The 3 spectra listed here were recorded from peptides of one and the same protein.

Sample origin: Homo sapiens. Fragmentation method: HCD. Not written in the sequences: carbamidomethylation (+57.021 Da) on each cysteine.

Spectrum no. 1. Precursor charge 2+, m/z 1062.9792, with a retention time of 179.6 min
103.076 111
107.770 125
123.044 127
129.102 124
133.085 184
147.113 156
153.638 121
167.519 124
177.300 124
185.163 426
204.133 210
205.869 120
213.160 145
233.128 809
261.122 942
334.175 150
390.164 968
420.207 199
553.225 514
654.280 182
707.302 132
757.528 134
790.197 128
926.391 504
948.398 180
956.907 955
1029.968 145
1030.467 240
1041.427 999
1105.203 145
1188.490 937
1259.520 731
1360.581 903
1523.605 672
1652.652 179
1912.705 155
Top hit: VLPYEYTAFDFCQASEGK, 0.99
Fragment assignments: 147.113 -> y1 +K, 204.133 -> y2 +G, 420.207 -> y4 +SE, 926.391 -> y8, 1041.427 -> y9 +D, 1188.490 -> y10 +F, 1259.520 -> y11 +A, 1360.581 -> y12 +T, 956.907 -> y16++, 213.160 -> b2 +VL, 129.102 -> y1-H2O, 948.398 -> y16-NH3++, 185.163 -> a2, 233.128 -> int PY-CO, 261.122 -> int PY, 390.164 -> int PYE, 553.225 -> int PYEY

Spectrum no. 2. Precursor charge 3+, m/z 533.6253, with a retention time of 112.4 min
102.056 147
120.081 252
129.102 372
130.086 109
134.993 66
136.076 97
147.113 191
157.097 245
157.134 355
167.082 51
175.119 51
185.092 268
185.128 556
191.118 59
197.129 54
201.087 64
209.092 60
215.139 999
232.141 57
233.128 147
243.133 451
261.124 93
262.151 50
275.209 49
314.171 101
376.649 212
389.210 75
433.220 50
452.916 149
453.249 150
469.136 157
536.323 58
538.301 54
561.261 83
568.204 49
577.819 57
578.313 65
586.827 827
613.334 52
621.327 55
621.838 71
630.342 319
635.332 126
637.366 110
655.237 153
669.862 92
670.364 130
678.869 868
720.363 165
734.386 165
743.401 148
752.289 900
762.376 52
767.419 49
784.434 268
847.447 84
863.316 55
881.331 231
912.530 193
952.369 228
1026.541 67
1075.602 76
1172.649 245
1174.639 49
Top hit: IEPSPYKFTFNKK, 0.99
Fragment assignments: 147.113 -> y1 +K, 275.209 -> y2 +K, 536.323 -> y4 +FN, 637.366 -> y5 +T, 784.434 -> y6 +F, 912.530 -> y7 +K, 1075.602 -> y8 +Y, 538.301 -> y8++, 1172.649 -> y9 +P, 586.827 -> y9++, 630.342 -> y10++ +S, 678.869 -> y11++ +P, 452.916 -> y11+++, 243.133 -> b2 +IE, 129.102 -> y1-H2O, 130.086 -> y1-NH3, 577.819 -> y9-H2O++, 578.313 -> y9-NH3++, 669.862 -> y11-H2O++, 670.364 -> y11-NH3++, 734.386 -> y12-H2O++, 215.139 -> a2, 157.097 -> int PS-CO, 167.082 -> int PS-H2O, 185.092 -> int PS, 233.128 -> int PY-CO, 261.124 -> int PY, 102.056 -> E immonium, 120.081 -> F immonium, 136.076 -> Y immonium, 453.249 -> y11+++ isotope

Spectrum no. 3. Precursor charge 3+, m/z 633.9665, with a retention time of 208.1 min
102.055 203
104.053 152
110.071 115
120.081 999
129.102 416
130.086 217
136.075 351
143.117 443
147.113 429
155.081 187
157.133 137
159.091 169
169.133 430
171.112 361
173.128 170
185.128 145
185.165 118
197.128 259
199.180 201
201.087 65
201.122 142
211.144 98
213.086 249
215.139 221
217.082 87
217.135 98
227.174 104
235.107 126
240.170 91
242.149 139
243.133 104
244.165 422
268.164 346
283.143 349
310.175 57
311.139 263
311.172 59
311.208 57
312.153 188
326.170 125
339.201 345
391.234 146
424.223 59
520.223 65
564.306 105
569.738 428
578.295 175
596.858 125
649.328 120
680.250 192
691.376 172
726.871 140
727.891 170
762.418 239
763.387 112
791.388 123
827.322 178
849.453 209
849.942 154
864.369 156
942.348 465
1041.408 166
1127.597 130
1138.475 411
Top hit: FYLPGLAPVN[+0.9840]FCDEEK, 0.99
Fragment assignments: 147.113 -> y1 +K, 520.223 -> y4 +DEE, 680.250 -> y5 +C, 827.322 -> y6 +F, 942.348 -> y7 +N[+0.9840], 1041.408 -> y8 +V, 1138.475 -> y9 +P, 569.738 -> y9++, 311.139 -> b2 +FY, 424.223 -> b3 +L, 578.295 -> b5 +PG, 691.376 -> b6 +L, 762.418 -> b7 +A, 129.102 -> y1-H2O, 130.086 -> y1-NH3, 283.143 -> a2, 242.149 -> int GLA, 268.164 -> int LPG, 312.153 -> int PVN[+0.9840], 339.201 -> int PGLA, 102.055 -> E immonium, 120.081 -> F immonium, 136.075 -> Y immonium

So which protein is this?
Transmembrane 9 superfamily member 2 (TM9SF2, Q99805).

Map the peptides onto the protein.
FYLPGLAPVNFCDEEK (36-51), VLPYEYTAFDFCQASEGK (73-90), IEPSPYKFTFNKK (105-117).

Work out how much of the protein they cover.
47 of its 663 residues (7%).